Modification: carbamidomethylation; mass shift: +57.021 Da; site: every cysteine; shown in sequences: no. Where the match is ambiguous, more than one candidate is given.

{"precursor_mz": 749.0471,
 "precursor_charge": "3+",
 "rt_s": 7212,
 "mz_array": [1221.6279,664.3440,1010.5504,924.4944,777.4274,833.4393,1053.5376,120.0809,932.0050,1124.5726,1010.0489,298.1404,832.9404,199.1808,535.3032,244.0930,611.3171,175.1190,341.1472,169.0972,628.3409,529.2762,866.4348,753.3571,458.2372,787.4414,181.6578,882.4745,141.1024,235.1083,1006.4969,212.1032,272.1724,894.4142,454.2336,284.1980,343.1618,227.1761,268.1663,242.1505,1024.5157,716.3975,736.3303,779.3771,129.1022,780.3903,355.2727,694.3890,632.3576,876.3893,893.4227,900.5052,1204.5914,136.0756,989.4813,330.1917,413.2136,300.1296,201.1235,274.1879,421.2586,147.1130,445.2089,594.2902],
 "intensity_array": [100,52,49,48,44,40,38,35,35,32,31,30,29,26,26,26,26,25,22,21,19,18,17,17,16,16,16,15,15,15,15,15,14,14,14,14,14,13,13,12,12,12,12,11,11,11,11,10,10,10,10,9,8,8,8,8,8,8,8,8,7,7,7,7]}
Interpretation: GTPNELGGANIPAEFLENFVR (confidence 0.99)
PTMs: none
Elemental formula: C100H153N27O32
Monoisotopic mass: 2244.1175 Da
Precursor error: +0.9 ppm
Explained intensity: 53%
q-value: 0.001
Protein match: Diacylglycerol acyltransferase/mycolyltransferase Ag85B (fbpB, P9WQP1)
Location: 254-274
Organism: Mycobacterium tuberculosis
Specificity: one end was not made by the enzyme
Residues whose order the peaks leave open: G1-I11
Peaks accounted for: imm(F) 120.0809, internal-PA-CO 141.1024, internal-PA 169.0972, y1 175.1190, internal-PN 212.1032, internal-NE 244.0930, y2 274.1879, internal-PAE 298.1404, internal-GGAN 300.1296, internal-PNE 341.1472, y3 421.2586, internal-PAEF 445.2089, y7-NH3^2+ 454.2336, y4 535.3032, b6-H2O 594.2902, y10^2+ 611.3171, y5 664.3440, y6 777.4274, b9-H2O 779.3771, y14-NH3^2+ 780.3903, y7 924.4944, b11-H2O 1006.4969, b11 1024.5157, y8 1053.5376, y9 1124.5726, y10-NH3 1204.5914, y10 1221.6279

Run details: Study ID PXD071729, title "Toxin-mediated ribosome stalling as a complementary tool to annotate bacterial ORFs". The sample was obtained from Mycobacterium tuberculosis H37Rv. Digestion protease: trypsin. The instrument was Orbitrap Eclipse.